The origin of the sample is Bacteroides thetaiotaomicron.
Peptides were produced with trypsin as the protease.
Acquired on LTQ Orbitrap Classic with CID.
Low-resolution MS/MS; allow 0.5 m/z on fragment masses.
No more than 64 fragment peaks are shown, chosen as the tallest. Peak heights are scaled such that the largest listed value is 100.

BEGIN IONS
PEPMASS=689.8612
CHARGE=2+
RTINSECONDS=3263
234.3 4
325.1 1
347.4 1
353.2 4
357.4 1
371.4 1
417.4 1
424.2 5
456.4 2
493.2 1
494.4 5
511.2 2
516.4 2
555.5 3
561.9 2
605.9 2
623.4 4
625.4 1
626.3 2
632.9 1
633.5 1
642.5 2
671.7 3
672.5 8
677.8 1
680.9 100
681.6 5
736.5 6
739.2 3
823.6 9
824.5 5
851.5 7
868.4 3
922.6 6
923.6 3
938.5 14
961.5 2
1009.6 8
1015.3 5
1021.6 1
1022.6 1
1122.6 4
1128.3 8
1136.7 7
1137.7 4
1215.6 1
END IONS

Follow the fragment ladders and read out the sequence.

Precursor m/z 689.8612 at 2+ works out to 1377.708 Da neutral mass.

Reading from the C-terminal end, the y series starts at water plus a proton (19.018):
y2 234.3: +215.3 = perhaps K/Q + S, or N + T (order unknown)
y4 494.4: +260.1 = perhaps E + M, or F + L/I, or L/I + M(+15.99), or P + Y (order unknown)
y5 623.4: +129.0 = E
y6 736.5: +113.1 = L/I
y7 851.5: +115.0 = D
y8 938.5: +87.0 = S
y9 1009.6: +71.1 = A
y10 1122.6: +113.0 = L/I
How far from the last y ion to MH+? 256.1 = a mass that would fit K/Q + K/Q

The steps fix [gap 256.1]LASDLE[gap 260.1][gap 215.3], where a mass stands for residues that they leave open. I and L are not distinguished.

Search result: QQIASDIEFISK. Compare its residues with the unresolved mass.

256.1: QQ, 256.117 by calculation
260.1: FI, 260.152 by calculation
215.3: SK, 215.127 by calculation
The peptide's calculated mass is 1377.714 Da.

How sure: very high, 99%
Ions assigned: 234.3 y2, 494.4 y4, 623.4 y5, 736.5 y6, 851.5 y7, 938.5 y8, 1009.6 y9, 1122.6 y10, 561.9 y10^2, 353.2 b3-17, 424.2 b4-17, 511.2 b5-17, 626.3 b6-17, 868.4 b8-17, 680.9 precursor-18^2